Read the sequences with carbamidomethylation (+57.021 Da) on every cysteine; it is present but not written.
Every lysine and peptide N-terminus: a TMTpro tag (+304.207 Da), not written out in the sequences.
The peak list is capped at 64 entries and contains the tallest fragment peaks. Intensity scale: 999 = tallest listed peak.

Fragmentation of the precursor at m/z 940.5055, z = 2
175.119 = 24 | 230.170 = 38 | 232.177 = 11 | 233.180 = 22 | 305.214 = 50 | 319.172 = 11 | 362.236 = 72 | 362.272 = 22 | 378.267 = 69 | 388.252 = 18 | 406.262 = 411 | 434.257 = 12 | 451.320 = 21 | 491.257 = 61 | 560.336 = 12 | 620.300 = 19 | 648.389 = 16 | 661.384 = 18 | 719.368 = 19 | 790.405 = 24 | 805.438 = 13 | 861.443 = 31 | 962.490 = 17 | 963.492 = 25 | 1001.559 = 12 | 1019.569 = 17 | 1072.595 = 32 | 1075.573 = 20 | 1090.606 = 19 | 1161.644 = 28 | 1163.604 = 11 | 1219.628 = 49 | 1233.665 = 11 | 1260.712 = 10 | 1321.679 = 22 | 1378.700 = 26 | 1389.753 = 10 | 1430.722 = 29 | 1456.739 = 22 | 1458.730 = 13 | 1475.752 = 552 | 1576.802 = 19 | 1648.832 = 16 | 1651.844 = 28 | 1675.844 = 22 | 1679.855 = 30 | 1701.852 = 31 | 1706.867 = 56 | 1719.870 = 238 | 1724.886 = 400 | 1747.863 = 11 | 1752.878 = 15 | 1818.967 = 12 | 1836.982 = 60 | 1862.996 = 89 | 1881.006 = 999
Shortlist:
1. TPGTGSLTAAVETASGR: very strong
Modifications: only the fixed ones
Theoretical neutral mass: 1878.9972 Da
Precursor error: -0.4 ppm
Bond coverage: 12 of 16
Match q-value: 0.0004
Precursor neutral mass: 1878.996 Da
Order not shown by the fragments: P2-G3, G5-S6, T13-A14, S15-G16
Explained peaks: y(1) at 175.119, cleaved tag at 305.214, y(3) at 319.172, a(1) at 378.267, b(1) at 406.262, y(5) at 491.257, b(3) at 560.336, y(6) at 620.300, b(4) at 661.384, y(7) at 719.368, y(8) at 790.405, b(6) at 805.438, y(9) at 861.443, y(10) at 962.490, b(8)-H2O at 1001.559, b(8) at 1019.569, b(9)-H2O at 1072.595, y(11) at 1075.573, b(9) at 1090.606, b(10) at 1161.644, y(13) at 1219.628, b(11) at 1260.712, b(12) at 1389.753, y(16)-H2O at 1456.739

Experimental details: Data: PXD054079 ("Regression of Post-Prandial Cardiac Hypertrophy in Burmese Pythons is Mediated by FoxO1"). Organism of origin: Python bivittatus. Sample conditions: material: heart ventricle tissue; mixed: pooled feeding timepoints (TMT multiplex). Peptides were produced with trypsin as the protease. Measured on Q Exactive HF-X. The peak lists were processed by MaxQuant, which moves fragments of known charge to their 1+ m/z.